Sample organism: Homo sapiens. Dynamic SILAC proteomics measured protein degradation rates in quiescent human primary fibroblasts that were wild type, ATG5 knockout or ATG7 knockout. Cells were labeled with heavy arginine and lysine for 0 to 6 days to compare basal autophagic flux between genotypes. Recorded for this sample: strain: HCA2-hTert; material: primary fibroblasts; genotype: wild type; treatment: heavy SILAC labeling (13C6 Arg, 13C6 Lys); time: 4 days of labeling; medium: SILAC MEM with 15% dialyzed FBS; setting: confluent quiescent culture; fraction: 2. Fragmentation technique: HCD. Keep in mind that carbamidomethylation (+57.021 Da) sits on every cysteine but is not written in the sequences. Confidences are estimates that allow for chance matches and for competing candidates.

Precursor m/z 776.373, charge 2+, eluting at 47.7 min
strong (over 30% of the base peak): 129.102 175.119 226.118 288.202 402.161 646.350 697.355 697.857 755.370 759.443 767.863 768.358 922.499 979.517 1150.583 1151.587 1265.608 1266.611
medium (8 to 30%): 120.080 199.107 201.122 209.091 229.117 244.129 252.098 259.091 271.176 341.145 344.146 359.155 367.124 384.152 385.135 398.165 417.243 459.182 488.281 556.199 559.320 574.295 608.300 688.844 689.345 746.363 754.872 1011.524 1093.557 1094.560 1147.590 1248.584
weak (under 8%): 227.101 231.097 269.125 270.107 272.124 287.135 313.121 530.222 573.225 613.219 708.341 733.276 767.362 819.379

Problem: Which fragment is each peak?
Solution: 175.119 y1 +R | 288.202 y2 +L | 417.243 y3 +E | 488.281 y4 +A | 559.320 y5 +A | 646.350 y6 +S | 922.499 y8 +YI | 979.517 y9 +G | 1093.557 y10 +N | 1150.583 y11 +G | 1265.608 y12 +D | 697.355 y13^2+ +K | 287.135 b2 +[+43.0058]-DK | 402.161 b3 +D | 459.182 b4 +G | 573.225 b5 +N | 271.176 y2-NH3 | 1248.584 y12-NH3 | 688.844 y13-NH3^2+ | 269.125 b2-H2O | 270.107 b2-NH3 | 384.152 b3-H2O | 385.135 b3-NH3 | 556.199 b5-NH3 | 613.219 b6-NH3 | 767.362 precursor-H2O^2+ | 767.863 precursor-NH3^2+ | 201.122 internal IS | 244.129 internal KD | 272.124 internal AAE | 359.155 internal SAAE | 689.345 y13-NH3^2+ iso1 | 768.358 precursor-NH3^2+ iso1 | 1094.560 y10 iso1 | 1151.587 y11 iso1 | 1266.611 y12 iso1

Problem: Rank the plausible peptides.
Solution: [+43.0058]-DKDGNGYISAAELR [99%]

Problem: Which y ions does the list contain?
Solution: y1, y2, y3, y4, y5, y6, y8, y9, y10, y11, y12 and y13.

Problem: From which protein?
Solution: Calmodulin-1 (CALM1, P0DP23), residues 94 to 107; it is shared, with other genes numbering 2.

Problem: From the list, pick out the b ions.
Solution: b2, b3, b4 and b5.

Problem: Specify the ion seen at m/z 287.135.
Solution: That's b2 at m/z 287.135, in other words the first 2 residues (DK), charge 1+.